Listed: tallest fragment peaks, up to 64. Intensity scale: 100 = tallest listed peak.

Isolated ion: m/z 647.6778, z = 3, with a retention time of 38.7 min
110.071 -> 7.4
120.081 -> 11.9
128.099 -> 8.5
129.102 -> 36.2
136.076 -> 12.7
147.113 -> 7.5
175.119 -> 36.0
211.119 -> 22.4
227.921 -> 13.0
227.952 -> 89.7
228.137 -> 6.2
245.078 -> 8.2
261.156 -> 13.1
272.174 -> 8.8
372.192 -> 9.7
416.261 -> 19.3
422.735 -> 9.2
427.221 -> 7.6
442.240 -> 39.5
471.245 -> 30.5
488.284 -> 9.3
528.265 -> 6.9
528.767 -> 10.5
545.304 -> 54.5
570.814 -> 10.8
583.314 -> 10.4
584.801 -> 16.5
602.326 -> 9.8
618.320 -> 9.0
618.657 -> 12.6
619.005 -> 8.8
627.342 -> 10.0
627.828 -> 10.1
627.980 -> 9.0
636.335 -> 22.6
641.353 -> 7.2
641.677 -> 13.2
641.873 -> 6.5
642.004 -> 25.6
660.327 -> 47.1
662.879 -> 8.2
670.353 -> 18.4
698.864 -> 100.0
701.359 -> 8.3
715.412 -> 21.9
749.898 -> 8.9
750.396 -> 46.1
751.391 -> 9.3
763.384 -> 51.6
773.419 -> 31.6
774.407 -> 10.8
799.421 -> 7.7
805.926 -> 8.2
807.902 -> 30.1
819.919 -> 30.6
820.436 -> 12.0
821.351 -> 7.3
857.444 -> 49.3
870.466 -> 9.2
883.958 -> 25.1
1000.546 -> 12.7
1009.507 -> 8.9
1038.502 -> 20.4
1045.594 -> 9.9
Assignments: 175.12 [y1]; 211.12 [b2-NH3]; 228.14 [int NL]; 245.08 [int DE]; 416.26 [y3]; 442.24 [b4]; 471.25 [b8 2+]; 528.27 [b9 2+]; 545.30 [y4]; 584.80 [b10 2+]; 627.34 [y10-H2O 2+]; 627.83 [y10-NH3 2+]; 636.34 [y10 2+]; 641.35 [b11 2+]; 641.68 [parent-H2O 3+]; 642.00 [parent-NH3 3+]; 660.33 [y5]; 670.35 [b6]; 698.86 [b12 2+]; 750.40 [y12 2+]; 763.38 [b13 2+]; 773.42 [y6]; 807.90 [y13 2+]; 819.92 [b14 2+]; 857.44 [y14 2+]; 883.96 [b15 2+]; 1000.55 [y8]; 1038.50 [b9-NH3]
Suggested sequence: ARVDVERDNLIDELQR
Confidence: secure, 99%
Lower-ranked matches: none
Mods: none | Chemical formula: C80H137N27O29 | Error: +2.1 ppm | Share of listed intensity explained: 63% | Bond coverage: 12 of 15 | Observed mass: 1940.012 Da | Order taken from the database: A1-R2, V5-E6, R7-D8

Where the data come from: Organisms in this study: Mus musculus and Heterocephalus glaber. Conditions of this sample: extract: in-gel tryptic digest. Peptides were generated by digestion with trypsin. Tandem mass spectra were obtained on Orbitrap Exploris 480 by means of HCD fragmentation.